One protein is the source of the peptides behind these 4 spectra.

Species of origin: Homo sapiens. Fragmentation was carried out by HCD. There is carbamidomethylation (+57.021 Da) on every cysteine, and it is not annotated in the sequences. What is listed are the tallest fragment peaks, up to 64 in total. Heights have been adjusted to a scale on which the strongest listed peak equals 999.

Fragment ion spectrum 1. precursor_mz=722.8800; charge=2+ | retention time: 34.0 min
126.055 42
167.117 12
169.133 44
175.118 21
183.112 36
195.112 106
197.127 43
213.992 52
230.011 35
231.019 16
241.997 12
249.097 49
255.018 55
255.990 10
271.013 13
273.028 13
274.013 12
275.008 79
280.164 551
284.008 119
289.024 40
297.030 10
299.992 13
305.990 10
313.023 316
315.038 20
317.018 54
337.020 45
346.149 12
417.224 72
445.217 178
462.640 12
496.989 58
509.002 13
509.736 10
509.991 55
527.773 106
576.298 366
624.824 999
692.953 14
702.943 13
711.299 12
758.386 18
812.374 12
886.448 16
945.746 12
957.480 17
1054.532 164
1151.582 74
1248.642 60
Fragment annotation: y1 +R (175.118), y6 (758.386), y7 +Q (886.448), y8 +A (957.480), y9 +P (1054.532), y9²⁺ (527.773), y10 +P (1151.582), y10²⁺ (576.298), y11 +P (1248.642), y11²⁺ (624.824), b2 +PV (197.127), a2 (169.133), internal PP-CO (167.117), internal PP (195.112)
Sequences that fit:
  PVPPPAQNQNQVR [90%]

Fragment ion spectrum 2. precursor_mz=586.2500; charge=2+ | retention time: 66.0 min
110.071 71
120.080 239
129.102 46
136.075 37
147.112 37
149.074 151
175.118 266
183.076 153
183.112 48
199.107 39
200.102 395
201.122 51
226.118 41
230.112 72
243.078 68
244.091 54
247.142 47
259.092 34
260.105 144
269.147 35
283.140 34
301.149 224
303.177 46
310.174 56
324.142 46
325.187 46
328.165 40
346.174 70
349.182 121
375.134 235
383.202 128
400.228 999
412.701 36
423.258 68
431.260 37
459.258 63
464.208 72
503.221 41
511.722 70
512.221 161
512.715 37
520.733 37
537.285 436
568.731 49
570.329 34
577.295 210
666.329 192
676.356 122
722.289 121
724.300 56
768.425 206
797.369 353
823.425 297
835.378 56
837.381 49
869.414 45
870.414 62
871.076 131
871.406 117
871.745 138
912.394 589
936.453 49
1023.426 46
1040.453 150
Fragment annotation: y1 +R (175.118), y2 +Q (303.177), y3 +P (400.228), y4 +H (537.285), y4²⁺ (269.147), y5 +E (666.329), y6 +M (797.369), y7 +D (912.394), y8 +Q (1040.453), y8²⁺ (520.733), b2 +MQ (260.105), b3 +D (375.134), y3-NH3 (383.202), y8-NH3 (1023.426), y8-H2O²⁺ (511.722), y8-NH3²⁺ (512.221), b2-NH3 (243.078), internal PQ (226.118), internal QD (244.091), imm(H) (110.071)
Sequences that fit:
  MQDMEHPQR [99%]

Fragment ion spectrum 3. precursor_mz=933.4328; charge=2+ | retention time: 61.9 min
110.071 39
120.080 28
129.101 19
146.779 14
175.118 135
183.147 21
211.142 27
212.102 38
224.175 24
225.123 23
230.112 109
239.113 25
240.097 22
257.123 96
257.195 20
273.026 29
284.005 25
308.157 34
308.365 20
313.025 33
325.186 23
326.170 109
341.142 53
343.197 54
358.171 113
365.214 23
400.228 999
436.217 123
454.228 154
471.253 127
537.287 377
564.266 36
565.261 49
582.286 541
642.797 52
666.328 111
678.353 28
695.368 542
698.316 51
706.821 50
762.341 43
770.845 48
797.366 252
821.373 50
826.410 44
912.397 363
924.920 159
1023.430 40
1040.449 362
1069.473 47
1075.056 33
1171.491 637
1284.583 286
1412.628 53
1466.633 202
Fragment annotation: y1 +R (175.118), y3 +PQ (400.228), y4 +H (537.287), y5 +E (666.328), y6 +M (797.366), y7 +D (912.397), y8 +Q (1040.449), y9 +M (1171.491), y10 +L (1284.583), y10²⁺ (642.797), y11 +Q (1412.628), y11²⁺ (706.821), y12²⁺ +Q (770.845), y13²⁺ +T (821.373), b2 +[-17.0265]-QL (225.123), b3 +T (326.170), b4 +Q (454.228), b5 +Q (582.286), b6 +L (695.368), b7 +M (826.410), b12 (1466.633), y8-NH3 (1023.430), y12-NH3²⁺ (762.341), b3-H2O (308.157), b4-H2O (436.217), b5-NH3 (565.261), parent-NH3²⁺ (924.920), internal TQ-H2O (212.102), internal TQ (230.112), internal QQ (257.123), internal LTQ-H2O (325.186), internal LTQ (343.197), internal TQQ (358.171), internal LTQQ (471.253), imm(H) (110.071)
Sequences that fit:
  [-17.0265]-QLTQQLMQDMEHPQR [99%]

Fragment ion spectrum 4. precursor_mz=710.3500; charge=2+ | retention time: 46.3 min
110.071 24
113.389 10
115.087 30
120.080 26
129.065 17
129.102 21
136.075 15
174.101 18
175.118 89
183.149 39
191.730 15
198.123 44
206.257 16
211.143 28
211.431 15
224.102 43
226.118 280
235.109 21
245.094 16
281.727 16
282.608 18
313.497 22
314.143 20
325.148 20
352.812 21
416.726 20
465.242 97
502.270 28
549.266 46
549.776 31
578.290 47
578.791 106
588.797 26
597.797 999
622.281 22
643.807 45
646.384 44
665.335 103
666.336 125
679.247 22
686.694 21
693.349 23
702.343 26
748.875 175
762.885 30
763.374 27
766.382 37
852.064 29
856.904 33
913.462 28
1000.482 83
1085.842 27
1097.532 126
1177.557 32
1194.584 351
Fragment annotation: y1 +R (175.118), y4 +AQQ (502.270), y5 +Y (665.335), y6 +T (766.382), y8 +SF (1000.482), y9 +P (1097.532), y9²⁺ (549.266), y10 +P (1194.584), y10²⁺ (597.797), b2 +PQ (226.118), y10-NH3 (1177.557), y10-H2O²⁺ (588.797), a2 (198.123), imm(F) (120.080), imm(Y) (136.075)
Sequences that fit:
  PQPPSFTYAQQR [99%]

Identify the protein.
Zyxin (ZYX, Q15942).

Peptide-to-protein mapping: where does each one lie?
PQPPSFTYAQQR (309-320), PVPPPAQNQNQVR (331-343), QLTQQLMQDMEHPQR (361-375), MQDMEHPQR (367-375).

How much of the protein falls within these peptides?
Coverage by residue: 40 of 572 (7%).